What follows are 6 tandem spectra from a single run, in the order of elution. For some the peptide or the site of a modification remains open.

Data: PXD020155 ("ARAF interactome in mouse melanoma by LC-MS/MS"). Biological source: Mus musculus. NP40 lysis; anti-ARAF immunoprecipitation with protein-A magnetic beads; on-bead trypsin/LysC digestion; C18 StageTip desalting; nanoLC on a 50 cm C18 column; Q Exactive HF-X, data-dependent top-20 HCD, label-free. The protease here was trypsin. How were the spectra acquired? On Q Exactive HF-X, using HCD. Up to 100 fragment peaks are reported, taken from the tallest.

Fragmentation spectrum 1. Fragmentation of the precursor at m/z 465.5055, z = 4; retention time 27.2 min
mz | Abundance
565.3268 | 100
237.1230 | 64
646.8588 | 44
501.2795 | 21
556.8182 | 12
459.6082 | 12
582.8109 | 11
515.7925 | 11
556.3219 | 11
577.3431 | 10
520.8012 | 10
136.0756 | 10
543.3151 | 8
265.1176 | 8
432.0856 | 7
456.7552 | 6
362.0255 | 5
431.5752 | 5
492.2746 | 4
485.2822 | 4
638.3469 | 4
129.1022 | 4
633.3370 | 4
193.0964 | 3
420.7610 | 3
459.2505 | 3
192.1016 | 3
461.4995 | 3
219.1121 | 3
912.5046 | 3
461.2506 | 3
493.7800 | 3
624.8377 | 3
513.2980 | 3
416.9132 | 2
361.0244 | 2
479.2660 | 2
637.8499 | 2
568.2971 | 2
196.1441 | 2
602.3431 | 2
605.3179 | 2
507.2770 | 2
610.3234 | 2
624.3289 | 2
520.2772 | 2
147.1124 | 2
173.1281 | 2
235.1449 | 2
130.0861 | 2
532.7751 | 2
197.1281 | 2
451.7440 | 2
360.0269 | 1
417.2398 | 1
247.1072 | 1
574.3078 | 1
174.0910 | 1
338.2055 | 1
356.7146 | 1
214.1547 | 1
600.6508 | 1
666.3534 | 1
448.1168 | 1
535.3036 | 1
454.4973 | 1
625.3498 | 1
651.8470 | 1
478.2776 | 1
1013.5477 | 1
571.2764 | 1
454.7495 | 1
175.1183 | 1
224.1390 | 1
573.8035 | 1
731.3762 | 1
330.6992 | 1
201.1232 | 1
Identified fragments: 175.1183 [y_1]; 330.6992 [y_5(2+)]; 532.7751 [y_9(2+)]; 666.3534 [y_12(2+)]; 568.2971 [y_15(3+)]; 625.3498 [b_5]; 492.2746 [b_9(2+)]; 461.2506 [parent-NH3(4+)]; 461.4995 [parent-NH3(4+) iso1]
Match: RTNRPGISTTDR[+28.0313]GFPR (confidence 35%) / something else (confidence 65%)

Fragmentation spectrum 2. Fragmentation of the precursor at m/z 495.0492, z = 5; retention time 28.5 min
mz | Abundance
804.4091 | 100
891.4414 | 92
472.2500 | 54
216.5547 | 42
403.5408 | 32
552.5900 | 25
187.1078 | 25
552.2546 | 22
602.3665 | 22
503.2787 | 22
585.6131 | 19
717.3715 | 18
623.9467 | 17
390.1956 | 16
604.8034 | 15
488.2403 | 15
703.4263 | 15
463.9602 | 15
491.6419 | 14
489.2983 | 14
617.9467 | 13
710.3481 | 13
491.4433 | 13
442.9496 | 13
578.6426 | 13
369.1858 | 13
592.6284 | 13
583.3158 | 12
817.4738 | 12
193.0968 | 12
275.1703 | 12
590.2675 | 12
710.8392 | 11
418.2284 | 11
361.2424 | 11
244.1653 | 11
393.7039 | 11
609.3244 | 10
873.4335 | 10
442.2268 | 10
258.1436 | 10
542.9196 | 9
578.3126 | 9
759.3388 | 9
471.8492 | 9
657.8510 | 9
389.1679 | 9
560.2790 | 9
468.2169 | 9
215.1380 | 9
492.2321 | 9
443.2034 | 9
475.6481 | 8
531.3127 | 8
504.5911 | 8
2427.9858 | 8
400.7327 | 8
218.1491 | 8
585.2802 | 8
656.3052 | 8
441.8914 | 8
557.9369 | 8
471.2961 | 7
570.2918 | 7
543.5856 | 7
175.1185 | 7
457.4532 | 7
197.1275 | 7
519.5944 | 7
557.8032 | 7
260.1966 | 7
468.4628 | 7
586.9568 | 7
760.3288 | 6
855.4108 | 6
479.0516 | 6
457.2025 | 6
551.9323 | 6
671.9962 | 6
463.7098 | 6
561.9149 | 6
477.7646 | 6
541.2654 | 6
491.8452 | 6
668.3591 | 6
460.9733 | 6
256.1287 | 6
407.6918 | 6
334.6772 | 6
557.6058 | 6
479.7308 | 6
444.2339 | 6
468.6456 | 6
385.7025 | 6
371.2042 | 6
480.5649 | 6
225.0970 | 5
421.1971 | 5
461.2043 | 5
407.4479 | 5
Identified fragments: 260.1966 [y_2]; 361.2424 [y_3]; 489.2983 [y_4]; 703.4263 [y_6]; 817.4738 [y_7]; 477.7646 [y_8(2+)]; 583.3158 [y_10(2+)]; 592.6284 [y_15(3+)]; 472.2500 [b_4]; 570.2918 [b_10(2+)]; 759.3388 [b_13(2+)]; 552.2546 [b_14(3+)]; 590.2675 [b_15(3+)]; 623.9467 [b_16(3+)]; 471.2961 [y_4-H2O]; 400.7327 [y_7-NH3(2+)]; 541.2654 [b_5-H2O]; 604.8034 [b_11-H3PO4(2+)]; 710.3481 [b_13-H3PO4(2+)]; 491.4433 [parent-H2O(5+)]; 491.6419 [parent-NH3(5+)]; 491.8452 [parent-NH3(5+) iso1]; 552.5900 [b_14(3+) iso1]
Match: LRSDSHSRSLS[+79.9663]PNHNTLQTLK (confidence 85%) / LRSDS[+79.9663]HSRSLSPNHNTLQTLK (confidence 5%)

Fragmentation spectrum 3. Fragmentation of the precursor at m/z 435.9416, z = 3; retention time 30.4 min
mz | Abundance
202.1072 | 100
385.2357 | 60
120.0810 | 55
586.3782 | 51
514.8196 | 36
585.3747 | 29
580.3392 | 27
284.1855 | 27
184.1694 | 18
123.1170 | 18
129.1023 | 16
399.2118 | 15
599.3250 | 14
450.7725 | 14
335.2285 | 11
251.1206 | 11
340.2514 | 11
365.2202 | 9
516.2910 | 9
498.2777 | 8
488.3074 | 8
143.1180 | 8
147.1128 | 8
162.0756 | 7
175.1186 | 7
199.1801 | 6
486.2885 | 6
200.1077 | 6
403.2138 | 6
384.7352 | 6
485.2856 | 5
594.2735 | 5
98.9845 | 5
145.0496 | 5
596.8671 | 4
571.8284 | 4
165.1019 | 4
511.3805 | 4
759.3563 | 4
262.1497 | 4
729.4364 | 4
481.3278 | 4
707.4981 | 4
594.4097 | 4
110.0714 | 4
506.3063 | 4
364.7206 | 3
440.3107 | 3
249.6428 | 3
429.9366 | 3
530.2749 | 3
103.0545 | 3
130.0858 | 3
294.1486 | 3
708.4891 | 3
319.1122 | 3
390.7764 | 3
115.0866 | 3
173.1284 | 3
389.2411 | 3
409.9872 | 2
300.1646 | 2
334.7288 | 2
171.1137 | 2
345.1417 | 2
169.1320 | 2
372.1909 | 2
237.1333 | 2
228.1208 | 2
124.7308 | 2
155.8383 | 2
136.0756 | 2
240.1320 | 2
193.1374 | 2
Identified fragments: 175.1186 [y_1]; 262.1497 [y_2]; 399.2118 [y_3]; 200.1077 [y_3(2+)]; 498.2777 [y_4]; 249.6428 [y_4(2+)]; 599.3250 [y_5]; 300.1646 [y_5(2+)]; 596.8671 [y_10(2+)]; 511.3805 [b_4]; 707.4981 [b_6]; 199.1801 [a_2]; 429.9366 [parent-H2O(3+)]; 110.0714 [immonium H]
Match: IIRKPVTVHSR (confidence 85%) / something else (confidence 15%)

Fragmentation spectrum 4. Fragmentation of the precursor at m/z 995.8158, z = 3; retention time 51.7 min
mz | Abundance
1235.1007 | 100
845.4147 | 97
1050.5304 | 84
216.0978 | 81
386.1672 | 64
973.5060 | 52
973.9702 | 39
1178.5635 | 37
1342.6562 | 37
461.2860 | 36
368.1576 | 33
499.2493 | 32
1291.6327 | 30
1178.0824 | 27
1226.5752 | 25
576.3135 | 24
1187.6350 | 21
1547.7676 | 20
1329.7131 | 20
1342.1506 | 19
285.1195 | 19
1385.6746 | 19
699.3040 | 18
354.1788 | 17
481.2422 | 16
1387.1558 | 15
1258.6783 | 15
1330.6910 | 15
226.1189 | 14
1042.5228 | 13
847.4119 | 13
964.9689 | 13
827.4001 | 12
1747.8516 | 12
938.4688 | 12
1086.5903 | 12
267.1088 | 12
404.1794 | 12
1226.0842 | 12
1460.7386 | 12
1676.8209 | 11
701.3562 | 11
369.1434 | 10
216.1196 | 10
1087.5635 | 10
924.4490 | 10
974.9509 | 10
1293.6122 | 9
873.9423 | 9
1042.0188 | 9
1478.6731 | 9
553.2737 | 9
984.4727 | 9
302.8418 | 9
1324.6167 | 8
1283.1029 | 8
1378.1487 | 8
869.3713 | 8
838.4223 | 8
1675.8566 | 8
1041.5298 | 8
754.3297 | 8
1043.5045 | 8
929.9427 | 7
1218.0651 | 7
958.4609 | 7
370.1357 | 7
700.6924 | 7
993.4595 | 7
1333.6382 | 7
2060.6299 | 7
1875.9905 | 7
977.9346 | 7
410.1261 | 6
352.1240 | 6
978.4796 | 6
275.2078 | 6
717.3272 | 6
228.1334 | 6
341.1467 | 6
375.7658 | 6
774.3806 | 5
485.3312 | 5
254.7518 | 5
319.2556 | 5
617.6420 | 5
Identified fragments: 275.2078 [y_2]; 461.2860 [y_3]; 576.3135 [y_4]; 845.4147 [y_7]; 973.5060 [y_8]; 1086.5903 [y_9]; 1187.6350 [y_10]; 1258.6783 [y_11]; 1329.7131 [y_12]; 1460.7386 [y_13]; 1547.7676 [y_14]; 1675.8566 [y_15]; 838.4223 [y_15(2+)]; 873.9423 [y_16(2+)]; 1050.5304 [y_19(2+)]; 1178.0824 [y_22(2+)]; 1235.1007 [y_23(2+)]; 1291.6327 [y_24(2+)]; 1342.1506 [y_25(2+)]; 1385.6746 [y_26(2+)]; 216.0978 [b_2]; 404.1794 [b_4]; 827.4001 [y_7-H2O]; 1041.5298 [y_19-H2O(2+)]; 1042.0188 [y_19-NH3(2+)]; 1226.0842 [y_23-H2O(2+)]; 1226.5752 [y_23-NH3(2+)]; 1333.6382 [y_25-NH3(2+)]; 285.1195 [b_3-H2O]; 386.1672 [b_4-H2O]; 499.2493 [b_5-H2O]; 869.3713 [b_9-NH3]; 226.1189 [internal-PQ]; 228.1334 [internal-IN]; 354.1788 [internal-PQQ]; 370.1357 [internal-NN[-17.0265]GT]; 553.2737 [internal-PQQAQ]; 699.3040 [internal-PGDDWK]; 1042.5228 [y_19-NH3(2+) iso1]; 1342.6562 [y_25(2+) iso1]
Match: NTSTINN[-17.0265]GTPQQAQSMAATIKPGDDWKK (confidence 60%) / NTSTIN[-17.0265]NGTPQQAQSMAATIKPGDDWKK (confidence 10%) / something else (confidence 30%)

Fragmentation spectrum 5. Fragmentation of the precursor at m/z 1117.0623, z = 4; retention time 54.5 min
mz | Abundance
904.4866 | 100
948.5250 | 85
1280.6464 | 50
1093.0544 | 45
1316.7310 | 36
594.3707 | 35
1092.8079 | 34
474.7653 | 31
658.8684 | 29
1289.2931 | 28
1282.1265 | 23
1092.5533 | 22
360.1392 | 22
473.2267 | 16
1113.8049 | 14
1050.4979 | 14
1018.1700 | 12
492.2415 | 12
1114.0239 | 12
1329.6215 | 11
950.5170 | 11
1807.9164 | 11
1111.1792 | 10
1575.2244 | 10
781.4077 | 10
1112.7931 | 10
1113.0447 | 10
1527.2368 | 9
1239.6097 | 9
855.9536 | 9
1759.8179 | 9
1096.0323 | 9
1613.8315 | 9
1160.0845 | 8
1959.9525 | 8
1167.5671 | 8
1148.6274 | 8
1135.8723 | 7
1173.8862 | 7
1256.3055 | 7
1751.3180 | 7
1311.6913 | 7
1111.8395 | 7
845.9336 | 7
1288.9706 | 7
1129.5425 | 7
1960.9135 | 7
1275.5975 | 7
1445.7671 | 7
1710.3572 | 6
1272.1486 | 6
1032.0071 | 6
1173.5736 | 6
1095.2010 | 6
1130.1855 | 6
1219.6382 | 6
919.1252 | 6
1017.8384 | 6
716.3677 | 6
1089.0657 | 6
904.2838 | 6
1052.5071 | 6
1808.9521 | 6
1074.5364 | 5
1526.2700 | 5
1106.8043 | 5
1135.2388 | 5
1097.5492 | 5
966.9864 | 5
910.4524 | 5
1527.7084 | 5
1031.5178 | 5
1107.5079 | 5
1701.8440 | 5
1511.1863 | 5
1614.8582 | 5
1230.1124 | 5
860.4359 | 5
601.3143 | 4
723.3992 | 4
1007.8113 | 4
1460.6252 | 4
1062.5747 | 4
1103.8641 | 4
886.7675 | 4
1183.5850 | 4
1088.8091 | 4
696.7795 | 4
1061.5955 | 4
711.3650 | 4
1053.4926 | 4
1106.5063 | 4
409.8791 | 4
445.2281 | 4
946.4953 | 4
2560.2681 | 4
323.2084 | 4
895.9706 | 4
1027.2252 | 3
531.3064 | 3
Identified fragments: 594.3707 [y_5]; 948.5250 [y_8]; 474.7653 [y_8(2+)]; 1061.5955 [y_9]; 531.3064 [y_9(2+)]; 1148.6274 [y_10]; 1316.7310 [y_12]; 658.8684 [y_12(2+)]; 1445.7671 [y_13]; 723.3992 [y_13(2+)]; 855.9536 [y_16(2+)]; 904.4866 [y_17(2+)]; 716.3677 [y_20(3+)]; 1288.9706 [y_34(3+)]; 360.1392 [b_3]; 473.2267 [b_4]; 601.3143 [b_5]; 1183.5850 [b_10]; 1311.6913 [b_11]; 781.4077 [b_13(2+)]; 845.9336 [b_14(2+)]; 910.4524 [b_15(2+)]; 966.9864 [b_16(2+)]; 1031.5178 [b_17(2+)]; 1096.0323 [b_18(2+)]; 1160.0845 [b_19(2+)]; 1329.6215 [b_22(2+)]; 886.7675 [b_22(3+)]; 919.1252 [b_23(3+)]; 1575.2244 [b_27(2+)]; 1050.4979 [b_27(3+)]; 895.9706 [y_17-NH3(2+)]; 946.4953 [y_18-NH3(2+)]; 1129.5425 [y_21-NH3(2+)]; 1230.1124 [b_21-H3PO4(2+)]; 2560.2681 [b_22-H3PO4]; 1280.6464 [b_22-H3PO4(2+)]; 1526.2700 [b_27-H3PO4(2+)]; 1710.3572 [b_31-H3PO4(2+)]; 445.2281 [a_4]; 1092.5533 [parent-H3PO4(4+)]; 1112.7931 [parent-NH3(4+)]; 323.2084 [internal-PPK]; 492.2415 [internal-PPPAE]; 711.3650 [internal-PQVEEK]; 1092.8079 [parent-H3PO4(4+) iso1]; 1093.0544 [parent-H3PO4(4+) iso2]; 1113.0447 [parent-NH3(4+) iso1]
Match: TEELKPQVEEKHLEELEEKS[+79.9663]ATPPPAEPASLPQEPPKPR (confidence 80%) / TEELKPQVEEKHLEELEEKSAT[+79.9663]PPPAEPASLPQEPPKPR (confidence 20%)

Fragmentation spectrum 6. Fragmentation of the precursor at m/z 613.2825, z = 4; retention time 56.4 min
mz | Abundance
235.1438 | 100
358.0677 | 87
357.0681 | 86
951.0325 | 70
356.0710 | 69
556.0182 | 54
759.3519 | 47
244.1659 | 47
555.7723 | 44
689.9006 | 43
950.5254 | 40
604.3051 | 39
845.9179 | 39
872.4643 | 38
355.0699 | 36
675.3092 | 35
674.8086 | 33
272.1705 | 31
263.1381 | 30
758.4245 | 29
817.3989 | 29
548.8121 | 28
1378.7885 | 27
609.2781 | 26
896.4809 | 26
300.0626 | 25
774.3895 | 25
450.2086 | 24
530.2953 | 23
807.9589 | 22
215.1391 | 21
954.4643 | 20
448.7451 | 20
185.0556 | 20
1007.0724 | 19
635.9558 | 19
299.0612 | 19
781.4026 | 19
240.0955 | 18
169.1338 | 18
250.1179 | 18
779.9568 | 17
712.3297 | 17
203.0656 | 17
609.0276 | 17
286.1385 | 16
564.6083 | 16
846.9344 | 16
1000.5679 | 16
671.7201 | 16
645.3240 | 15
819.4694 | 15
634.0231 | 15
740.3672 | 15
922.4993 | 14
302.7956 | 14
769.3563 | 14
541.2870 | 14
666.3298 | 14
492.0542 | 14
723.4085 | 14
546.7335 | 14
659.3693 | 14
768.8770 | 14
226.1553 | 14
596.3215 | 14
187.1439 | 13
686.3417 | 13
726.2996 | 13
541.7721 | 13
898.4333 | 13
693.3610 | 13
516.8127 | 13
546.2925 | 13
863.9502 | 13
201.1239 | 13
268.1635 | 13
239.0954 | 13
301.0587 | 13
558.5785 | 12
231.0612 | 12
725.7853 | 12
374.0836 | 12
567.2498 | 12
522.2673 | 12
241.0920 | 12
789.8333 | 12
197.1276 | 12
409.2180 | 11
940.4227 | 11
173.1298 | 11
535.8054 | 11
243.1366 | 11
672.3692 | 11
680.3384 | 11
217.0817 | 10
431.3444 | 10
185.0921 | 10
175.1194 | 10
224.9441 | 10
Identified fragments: 244.1659 [y_2]; 530.2953 [y_5]; 645.3240 [y_6]; 759.3519 [y_7]; 872.4643 [y_8]; 712.3297 [y_13(2+)]; 768.8770 [y_14(2+)]; 954.4643 [y_18(2+)]; 555.7723 [y_21(4+)]; 231.0612 [b_2]; 789.8333 [b_15(2+)]; 226.1553 [y_2-H2O]; 674.8086 [y_12-H2O(2+)]; 675.3092 [y_12-NH3(2+)]; 203.0656 [a_2]; 609.0276 [parent-NH3(4+)]; 556.0182 [y_21(4+) iso1]; 609.2781 [parent-NH3(4+) iso1]
Match: DDPSQSANVLGEAQKLNDSQAPK plus a calcium ion in place of two protons (+37.947 Da), site not determined (confidence 40%) / something else (confidence 60%)